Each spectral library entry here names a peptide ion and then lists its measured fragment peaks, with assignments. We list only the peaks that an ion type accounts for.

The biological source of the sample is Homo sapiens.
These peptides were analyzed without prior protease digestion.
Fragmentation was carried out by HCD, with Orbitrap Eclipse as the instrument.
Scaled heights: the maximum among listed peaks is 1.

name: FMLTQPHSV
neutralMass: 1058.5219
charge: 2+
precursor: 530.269
mzs: [251.122,439.231,120.081,781.421,279.117,235.119,668.337,421.220,110.071,342.178,912.462,763.411,550.264,322.152,549.278,207.124,567.290,215.139,392.201,187.144,118.086,101.071,230.114,464.227]
intensities: [1.00,0.73,0.49,0.48,0.35,0.31,0.23,0.20,0.12,0.12,0.12,0.11,0.10,0.06,0.06,0.05,0.05,0.05,0.04,0.04,0.04,0.04,0.04,0.03]
ion: ["a2","y4","F immonium","y7","b2","PH internal","y6","y4-18","H immonium","y3","y8","y7-18","y5-17","PHS internal","y5-18","PH-28 internal","y5","LT internal","b3","LT-28 internal","y1","Q immonium","TQ internal","TQPH internal"]
How sure: 99%